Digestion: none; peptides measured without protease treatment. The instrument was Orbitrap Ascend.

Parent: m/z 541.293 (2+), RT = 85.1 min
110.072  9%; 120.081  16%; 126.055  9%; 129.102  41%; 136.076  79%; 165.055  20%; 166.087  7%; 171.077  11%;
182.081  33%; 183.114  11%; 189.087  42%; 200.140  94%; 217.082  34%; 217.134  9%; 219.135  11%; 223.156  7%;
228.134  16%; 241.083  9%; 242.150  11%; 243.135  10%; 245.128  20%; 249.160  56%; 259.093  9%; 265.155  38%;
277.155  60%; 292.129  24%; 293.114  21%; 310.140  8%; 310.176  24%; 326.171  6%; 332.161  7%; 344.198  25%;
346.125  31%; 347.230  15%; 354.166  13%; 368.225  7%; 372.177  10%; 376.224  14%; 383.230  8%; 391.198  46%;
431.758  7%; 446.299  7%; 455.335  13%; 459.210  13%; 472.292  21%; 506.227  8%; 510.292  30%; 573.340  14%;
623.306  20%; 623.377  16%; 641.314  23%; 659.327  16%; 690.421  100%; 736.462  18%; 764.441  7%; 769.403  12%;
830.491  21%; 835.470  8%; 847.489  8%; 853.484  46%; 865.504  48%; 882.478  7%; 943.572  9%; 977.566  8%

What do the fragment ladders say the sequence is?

The 2+ precursor at m/z 541.293 corresponds to a neutral mass of 1080.571 Da.

From the C-terminus, the y series, with water plus one proton (19.018) as its origin:
y1 182.081: +163.063 = Y
y2 310.176: +128.095 = K
y4 510.292: +200.116 = a gap consistent with L/I + S, or T + V
y5 623.377: +113.085 = L/I
y6 736.462: +113.085 = L/I
y7 865.504: +129.042 = E
End of the y ladder to MH+: 216.07 = a gap consistent with C + L/I, or D + T, or E + S

b ions read from the N-terminal end; the starting point is a proton (1.007):
b2 217.082: +216.075 = a gap consistent with C + L/I, or D + T, or E + S
b3 346.125: +129.043 = E
b4 459.210: +113.085 = L/I
b6 659.327: +200.117 = a gap consistent with L/I + S, or T + V
From the final b ion to the whole peptide (MH+ minus water): 404.24 = unidentified residues

Given the precursor mass, the b ion at 659.327 and the y ion at 510.292 break bonds that are 87.03 apart: S
Given the precursor mass, the b ion at 659.327 and the y ion at 310.176 break bonds that are 113.08 apart: L/I

Together the steps give [gap 216.075]ELLSLKY, with each open stretch written as its mass. Mass does not tell L from I, so L stands for either.

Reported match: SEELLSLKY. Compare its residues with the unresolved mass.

SE accounts for the 216.075 gap (calc. 216.075).
Calculated mass 1080.570 Da; observed 1080.571 Da.

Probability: 0.99
Marked peaks: Y immonium at 136.08, y7 at 865.50, a2 at 189.09, b2 at 217.08, y1 at 182.08, b3 at 346.13, y4 at 510.29, y2 at 310.18, b6-18 at 641.31, y6 at 736.46, b6 at 659.33, y5 at 623.38, b4 at 459.21, internal EEL-18 at 354.17, internal EEL at 372.18, y7-18 at 847.49